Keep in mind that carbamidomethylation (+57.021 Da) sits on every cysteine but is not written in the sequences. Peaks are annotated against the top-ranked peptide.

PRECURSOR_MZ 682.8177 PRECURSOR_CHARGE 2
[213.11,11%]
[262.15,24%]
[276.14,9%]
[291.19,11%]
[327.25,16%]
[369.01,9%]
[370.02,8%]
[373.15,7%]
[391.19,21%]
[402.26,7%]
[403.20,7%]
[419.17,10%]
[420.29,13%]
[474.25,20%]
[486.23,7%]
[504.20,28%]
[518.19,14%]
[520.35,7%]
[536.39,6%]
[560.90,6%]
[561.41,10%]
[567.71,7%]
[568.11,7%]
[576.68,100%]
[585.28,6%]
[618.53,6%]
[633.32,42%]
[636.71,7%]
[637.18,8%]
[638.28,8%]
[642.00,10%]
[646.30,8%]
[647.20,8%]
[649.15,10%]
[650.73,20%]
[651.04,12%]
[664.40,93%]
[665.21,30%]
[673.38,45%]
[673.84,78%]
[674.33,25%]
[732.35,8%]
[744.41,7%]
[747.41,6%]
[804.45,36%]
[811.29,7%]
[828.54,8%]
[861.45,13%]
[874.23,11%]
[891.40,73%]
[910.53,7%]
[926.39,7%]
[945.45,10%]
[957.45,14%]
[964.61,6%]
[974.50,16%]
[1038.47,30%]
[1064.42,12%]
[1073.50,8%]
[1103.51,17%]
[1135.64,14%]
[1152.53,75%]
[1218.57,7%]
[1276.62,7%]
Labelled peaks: 262.15 -> y2 +DK; 391.19 -> y3 +E; 504.20 -> y4 +I; 633.32 -> y5 +E; 747.41 -> y6 +N; 804.45 -> y7 +G; 891.40 -> y8 +S; 1038.47 -> y9 +M(ox); 1152.53 -> y10 +N; 576.68 -> y10(2+); 213.11 -> b2 +VL; 327.25 -> b3 +N; 474.25 -> b4 +M(ox); 561.41 -> b5 +S; 732.35 -> b7 +GN; 861.45 -> b8 +E; 974.50 -> b9 +I; 1103.51 -> b10 +E; 1218.57 -> b11 +D; 373.15 -> y3-H2O; 486.23 -> y4-H2O; 567.71 -> y10-H2O(2+); 957.45 -> b9-NH3; 673.84 -> parent-H2O(2+)
Proposed peptides:
1. VLNM(ox)SGNEIEDK 99%
Modified residues: oxidation on M4
Chemical formula: C55H93N15O23S
Intensity explained: 56%
Taxon: Prymnesium parvum
Order taken from the database: V1-L2

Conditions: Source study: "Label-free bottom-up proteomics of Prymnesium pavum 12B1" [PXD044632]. The analysed material came from Prymnesium parvum. Conditions of this sample: strain: 12B1; material: lyophilized cell pellet; extract: tryptic peptides (urea/SDS lysate). The proteins had been digested by trypsin. Measured on Orbitrap Fusion (CID). MS2 resolution: low (0.5 m/z tolerance).